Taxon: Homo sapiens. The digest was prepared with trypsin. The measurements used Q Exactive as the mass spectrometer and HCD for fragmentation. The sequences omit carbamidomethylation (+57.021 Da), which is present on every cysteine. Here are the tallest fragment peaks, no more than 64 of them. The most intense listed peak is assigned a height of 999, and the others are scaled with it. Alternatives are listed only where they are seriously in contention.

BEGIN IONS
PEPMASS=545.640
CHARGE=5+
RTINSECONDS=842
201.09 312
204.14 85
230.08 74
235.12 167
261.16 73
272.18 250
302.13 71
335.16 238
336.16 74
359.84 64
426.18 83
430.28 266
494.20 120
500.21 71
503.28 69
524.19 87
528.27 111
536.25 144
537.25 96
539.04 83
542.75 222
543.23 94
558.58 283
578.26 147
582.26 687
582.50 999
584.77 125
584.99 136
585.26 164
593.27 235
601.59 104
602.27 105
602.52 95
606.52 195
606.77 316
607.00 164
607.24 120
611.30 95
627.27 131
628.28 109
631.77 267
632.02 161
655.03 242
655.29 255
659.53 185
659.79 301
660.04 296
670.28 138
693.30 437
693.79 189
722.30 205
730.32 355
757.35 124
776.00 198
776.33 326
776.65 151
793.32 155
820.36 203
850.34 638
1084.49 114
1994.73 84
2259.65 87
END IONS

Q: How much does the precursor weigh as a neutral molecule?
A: Evaluating 5 × (m/z − 1.00728) gives 2723.164 Da.

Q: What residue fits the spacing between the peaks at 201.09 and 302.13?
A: The spacing of 101.04 matches threonine (T), whose residue mass is 101.05.

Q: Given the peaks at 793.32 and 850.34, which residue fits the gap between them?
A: That is a gap of 57.02, so it matches glycine (G) (residue mass 57.02).

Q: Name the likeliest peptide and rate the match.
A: AETPHGAEEECKAETPHGAEEECR (very strong, 99%)

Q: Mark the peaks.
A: b2 201.09; b3 302.13; y2 335.16; y8(2+) 494.20; b5 536.25; y14(3+) 558.58; b6 593.27; y15(3+) 601.59; b12(2+) 670.28; y12(2+) 693.30; y5 722.30; y19(3+) 730.32; y13(2+) 757.35; y20(3+) 776.00; y20(3+) isotope 776.33; y6 793.32; y7 850.34

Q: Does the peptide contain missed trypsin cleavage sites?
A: The number of missed sites is 1: after K12.

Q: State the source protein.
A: Transforming acidic coiled-coil-containing protein 3 (TACC3, Q9Y6A5), residues 214 to 237.

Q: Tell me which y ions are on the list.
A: y2, y5, y6, y7, y8, y12, y13, y14, y15, y19 and y20.

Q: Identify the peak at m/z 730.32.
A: It is y19(3+) at m/z 730.32: the last 19 residues (GAEEECKAETPHGAEEECR), charge 3+.